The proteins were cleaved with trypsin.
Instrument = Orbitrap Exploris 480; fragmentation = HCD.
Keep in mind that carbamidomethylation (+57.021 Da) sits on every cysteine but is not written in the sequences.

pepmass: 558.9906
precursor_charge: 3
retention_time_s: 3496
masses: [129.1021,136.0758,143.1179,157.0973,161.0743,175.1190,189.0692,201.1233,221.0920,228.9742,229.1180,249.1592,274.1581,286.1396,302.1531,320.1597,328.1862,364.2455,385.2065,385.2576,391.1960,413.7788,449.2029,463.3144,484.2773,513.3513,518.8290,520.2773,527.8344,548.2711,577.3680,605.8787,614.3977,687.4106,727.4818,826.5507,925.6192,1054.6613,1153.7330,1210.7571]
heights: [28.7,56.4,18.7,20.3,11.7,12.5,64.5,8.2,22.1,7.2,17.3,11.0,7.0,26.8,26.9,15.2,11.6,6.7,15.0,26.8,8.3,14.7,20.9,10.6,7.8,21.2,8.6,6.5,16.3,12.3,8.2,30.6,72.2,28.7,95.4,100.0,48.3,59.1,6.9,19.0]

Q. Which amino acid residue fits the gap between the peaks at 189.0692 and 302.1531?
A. The peaks are 113.0839 apart, matching leucine or isoleucine (L/I) with residue mass 113.0841.

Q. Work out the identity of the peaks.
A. y1+ (175.1190) | y3+ (385.2576) | y4+ (513.3513) | y5+ (614.3977) | y6+ (727.4818) | y6++ (364.2455) | y7+ (826.5507) | y7++ (413.7788) | y8+ (925.6192) | y8++ (463.3144) | y9+ (1054.6613) | y9++ (527.8344) | y10+ (1153.7330) | y10++ (577.3680) | y11+ (1210.7571) | y11++ (605.8787) | y12++ (687.4106) | b2+ (189.0692) | b3+ (302.1531) | y9-H2O++ (518.8290) | a2+ (161.0743) | a3+ (274.1581) | int(GV-CO) (129.1021) | int(GV) (157.0973) | int(VE-CO) (201.1233) | int(YG) (221.0920) | int(VE) (229.1180) | int(GVE) (286.1396) | int(YGV) (320.1597) | int(VEV) (328.1862) | int(GVEV) (385.2065) | int(GIYG) (391.1960) | int(YGVE) (449.2029) | imm(Y) (136.0758)

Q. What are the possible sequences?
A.
#1 MGIYGVEVVITKPLR, probability 0.99